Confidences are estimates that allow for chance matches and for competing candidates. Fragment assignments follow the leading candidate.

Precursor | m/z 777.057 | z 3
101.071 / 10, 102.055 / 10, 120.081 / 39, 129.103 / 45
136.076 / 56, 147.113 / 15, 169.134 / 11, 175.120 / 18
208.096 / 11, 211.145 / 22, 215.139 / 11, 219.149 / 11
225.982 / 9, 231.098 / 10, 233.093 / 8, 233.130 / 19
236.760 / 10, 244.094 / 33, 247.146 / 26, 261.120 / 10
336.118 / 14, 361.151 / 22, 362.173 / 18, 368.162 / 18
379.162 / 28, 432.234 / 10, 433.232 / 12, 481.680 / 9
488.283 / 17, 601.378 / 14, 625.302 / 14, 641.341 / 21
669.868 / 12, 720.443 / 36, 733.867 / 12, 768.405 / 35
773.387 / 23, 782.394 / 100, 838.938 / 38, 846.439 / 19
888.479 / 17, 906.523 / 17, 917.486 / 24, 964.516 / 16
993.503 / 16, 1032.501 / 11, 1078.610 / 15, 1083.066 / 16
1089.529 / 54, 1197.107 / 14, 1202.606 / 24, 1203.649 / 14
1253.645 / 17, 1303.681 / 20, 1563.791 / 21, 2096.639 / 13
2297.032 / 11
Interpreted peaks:
- 175.120: y1 +R
- 641.341: y5
- 917.486: y7 +YL
- 1032.501: y8 +D
- 1089.529: y9 +G
- 1202.606: y10 +I
- 1303.681: y11 +T
- 733.867: y12^2 +Y
- 1563.791: y13 +P
- 782.394: y13^2
- 838.938: y14^2 +L
- 888.479: y15^2 +V
- 244.094: b3 +ADG
- 773.387: y13-H2O^2
- 211.145: internal-LP
- 215.139: internal-TI
- 219.149: internal-FV-CO
- 247.146: internal-FV
- 336.118: internal-DGY
- 362.173: internal-PYT
- 368.162: internal-GYF
- 102.055: E immonium
- 120.081: F immonium
- 136.076: Y immonium
Peptide: ADGYFVLPYTIGDYLSHEIR (0.99)
Modifications: none; Theoretical neutral mass: 2328.1426 Da; Share of listed intensity explained: 55%; Backbone bonds with an ion: 12 of 19; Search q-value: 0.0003; Organism: Cellulophaga lytica; Order taken from the database: A1-G3, Y4-F5, Y14-L15, S16-I19

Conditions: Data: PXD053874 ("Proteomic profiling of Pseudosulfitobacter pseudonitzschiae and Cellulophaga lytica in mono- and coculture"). Species listed for the study: Cellulophaga lytica and Pseudosulfitobacter pseudonitzschiae. Recorded for this sample: material: cells from agar colonies; medium: RMAR agar (1.2% agar). The protein sample was treated with trypsin for digestion. Fragmentation: HCD; instrument: Orbitrap Exploris 480.